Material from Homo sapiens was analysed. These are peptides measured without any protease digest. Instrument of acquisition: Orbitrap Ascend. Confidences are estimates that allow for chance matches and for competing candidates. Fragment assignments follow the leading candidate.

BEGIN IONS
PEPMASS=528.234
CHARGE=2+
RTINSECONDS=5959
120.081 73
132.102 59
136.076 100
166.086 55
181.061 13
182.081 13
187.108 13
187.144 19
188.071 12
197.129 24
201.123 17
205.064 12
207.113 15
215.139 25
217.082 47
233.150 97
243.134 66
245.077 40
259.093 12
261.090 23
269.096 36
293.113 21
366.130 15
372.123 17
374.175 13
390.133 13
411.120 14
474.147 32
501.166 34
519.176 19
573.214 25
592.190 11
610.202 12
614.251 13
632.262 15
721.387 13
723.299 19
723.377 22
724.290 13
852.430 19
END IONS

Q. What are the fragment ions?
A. 132.102 y1 +L, 259.093 b2 +EE, 390.133 b3 +M, 519.176 b4 +E, 632.262 b5 +L, 243.134 y2-H2O, 372.123 b3-H2O, 501.166 b4-H2O, 614.251 b5-H2O, 374.175 int(MEL), 136.076 imm. Y

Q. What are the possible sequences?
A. EEMELYEL
Match probability: 99%
Close rivals: nothing close

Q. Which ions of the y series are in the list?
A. y1.

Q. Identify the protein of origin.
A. Mitotic-spindle organizing protein 2A (MZT2A, Q6P582), residues 36 to 43; the same sequence is also encoded elsewhere (other genes: 1).

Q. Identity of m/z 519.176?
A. What appears at m/z 519.176 is b4, namely the first 4 residues (EEME), charge 1+.

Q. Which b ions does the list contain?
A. b2, b3, b4 and b5.